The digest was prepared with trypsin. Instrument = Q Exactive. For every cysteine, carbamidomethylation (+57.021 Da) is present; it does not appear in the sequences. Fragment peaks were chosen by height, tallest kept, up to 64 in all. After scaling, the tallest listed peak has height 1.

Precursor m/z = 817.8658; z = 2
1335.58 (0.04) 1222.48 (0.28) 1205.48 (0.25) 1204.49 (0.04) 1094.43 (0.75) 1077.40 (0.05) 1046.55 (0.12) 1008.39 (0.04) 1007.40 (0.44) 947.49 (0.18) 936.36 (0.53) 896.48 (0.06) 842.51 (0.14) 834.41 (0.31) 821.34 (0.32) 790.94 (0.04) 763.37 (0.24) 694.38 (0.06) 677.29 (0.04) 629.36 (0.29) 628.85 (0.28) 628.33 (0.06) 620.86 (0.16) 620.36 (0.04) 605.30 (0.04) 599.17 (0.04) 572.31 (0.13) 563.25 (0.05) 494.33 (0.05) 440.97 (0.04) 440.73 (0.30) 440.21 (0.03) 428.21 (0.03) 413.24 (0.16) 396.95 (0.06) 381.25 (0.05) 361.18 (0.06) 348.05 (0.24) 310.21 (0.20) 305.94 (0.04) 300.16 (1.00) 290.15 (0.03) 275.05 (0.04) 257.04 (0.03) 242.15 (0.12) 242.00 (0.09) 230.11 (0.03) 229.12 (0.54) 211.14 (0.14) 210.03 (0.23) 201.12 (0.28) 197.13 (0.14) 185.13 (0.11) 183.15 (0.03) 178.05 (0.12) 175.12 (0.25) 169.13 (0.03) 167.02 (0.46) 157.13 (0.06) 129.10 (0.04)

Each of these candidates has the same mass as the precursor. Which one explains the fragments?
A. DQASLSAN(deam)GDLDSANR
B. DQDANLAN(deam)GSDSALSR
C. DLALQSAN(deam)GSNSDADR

DLALQSAN(deam)GSNSDADR, labeled C.

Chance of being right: 99%
Assignments: y1 (175.12), y2 (290.15), y3 (361.18), y5 (563.25), y6 (677.29), y8 (821.34), y9 (936.36), y10 (1007.40), y11 (1094.43), y12 (1222.48), y13 (1335.58), b2 (229.12), b3 (300.16), b4 (413.24), b6 (628.33), y11-NH3 (1077.40), y12-H2O (1204.49), y12-NH3 (1205.48), a2 (201.12), internal LA-CO (157.13), internal LA (185.13), internal LQ (242.15)